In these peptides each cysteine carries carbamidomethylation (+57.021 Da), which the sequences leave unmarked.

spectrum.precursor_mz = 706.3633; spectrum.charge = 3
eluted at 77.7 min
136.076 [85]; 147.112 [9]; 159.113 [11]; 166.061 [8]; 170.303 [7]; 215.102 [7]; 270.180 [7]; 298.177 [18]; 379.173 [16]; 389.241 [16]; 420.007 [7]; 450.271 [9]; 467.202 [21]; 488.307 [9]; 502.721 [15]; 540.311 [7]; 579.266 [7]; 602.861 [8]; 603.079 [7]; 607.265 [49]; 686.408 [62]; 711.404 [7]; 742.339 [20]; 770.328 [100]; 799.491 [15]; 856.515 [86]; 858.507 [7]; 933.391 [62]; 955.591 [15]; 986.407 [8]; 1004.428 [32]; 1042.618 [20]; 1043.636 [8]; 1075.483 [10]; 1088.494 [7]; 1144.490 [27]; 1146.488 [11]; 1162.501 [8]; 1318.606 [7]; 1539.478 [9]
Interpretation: (fo)-HVGGPMYYAASVGLPTVLEK, probability 0.80
Observed mass: 2116.068 Da
Ions assigned:
136.076 [85] = immonium Y; 147.112 [9] = y1; 159.113 [11] = unassigned; 166.061 [8] = b1; 170.303 [7] = unassigned; 215.102 [7] = unassigned; 270.180 [7] = internal VGL; 298.177 [18] = internal PTV; 379.173 [16] = b4; 389.241 [16] = y3; 420.007 [7] = unassigned; 450.271 [9] = unassigned; 467.202 [21] = b8++; 488.307 [9] = y4; 502.721 [15] = b9++; 540.311 [7] = unassigned; 579.266 [7] = a6; 602.861 [8] = unassigned; 603.079 [7] = unassigned; 607.265 [49] = b6; 686.408 [62] = y6; 711.404 [7] = unassigned; 742.339 [20] = a7; 770.328 [100] = b7; 799.491 [15] = y7; 856.515 [86] = y8; 858.507 [7] = unassigned; 933.391 [62] = b8; 955.591 [15] = y9; 986.407 [8] = b9-H2O; 1004.428 [32] = b9; 1042.618 [20] = y10; 1043.636 [8] = unassigned; 1075.483 [10] = unassigned; 1088.494 [7] = unassigned; 1144.490 [27] = b11-H2O; 1146.488 [11] = unassigned; 1162.501 [8] = b11; 1318.606 [7] = b13; 1539.478 [9] = unassigned

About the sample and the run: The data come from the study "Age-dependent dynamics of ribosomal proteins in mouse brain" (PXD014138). The sample was sourced from Mus musculus. Sample details: strain: CD-1 IGS. The protease here was trypsin. Mass spectrometer used: Orbitrap Fusion.